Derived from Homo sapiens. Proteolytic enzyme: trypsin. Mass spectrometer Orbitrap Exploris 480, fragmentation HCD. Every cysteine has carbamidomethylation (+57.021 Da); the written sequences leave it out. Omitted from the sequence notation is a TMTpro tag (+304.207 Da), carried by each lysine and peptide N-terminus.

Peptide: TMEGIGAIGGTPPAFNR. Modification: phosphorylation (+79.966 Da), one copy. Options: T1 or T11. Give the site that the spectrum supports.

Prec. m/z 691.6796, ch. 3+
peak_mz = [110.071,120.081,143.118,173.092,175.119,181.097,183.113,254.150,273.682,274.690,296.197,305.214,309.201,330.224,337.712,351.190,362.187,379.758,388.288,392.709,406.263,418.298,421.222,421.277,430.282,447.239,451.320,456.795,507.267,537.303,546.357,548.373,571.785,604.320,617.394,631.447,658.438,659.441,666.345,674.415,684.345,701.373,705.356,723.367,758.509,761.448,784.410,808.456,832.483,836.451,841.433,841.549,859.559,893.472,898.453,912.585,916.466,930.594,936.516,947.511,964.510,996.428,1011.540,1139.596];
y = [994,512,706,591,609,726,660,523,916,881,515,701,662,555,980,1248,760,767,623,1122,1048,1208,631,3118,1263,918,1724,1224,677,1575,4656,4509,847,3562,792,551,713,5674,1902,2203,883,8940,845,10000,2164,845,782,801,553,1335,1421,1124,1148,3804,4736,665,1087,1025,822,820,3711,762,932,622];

Looking at b_4 at 723.367, b_6 at 893.472 and b_7 at 964.510, the match is with T11, not with T1. Site = T11; peptide = TMEGIGAIGGT[+79.9663]PPAFNR.

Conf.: firm, 99%
Peak labels:
ion	m/z
y_1	175.119
y_4	507.267
y_5	604.320
y_6	701.373
y_6^2	351.190
y_9	996.428
b_1	406.263
b_2	537.303
b_3	666.345
b_4	723.367
b_5	836.451
b_6	893.472
b_7	964.510
y_6-NH3	684.345
y_7-H3PO4	784.410
y_7-H3PO4^2	392.709
y_8-H3PO4	841.433
y_8-H3PO4^2	421.222
y_9-H3PO4	898.453
y_10-H3PO4	1011.540
y_12-H3PO4	1139.596
b_4-H2O	705.356
a_5	808.456
a_7	936.516
imm. F	120.081
cleaved tag	305.214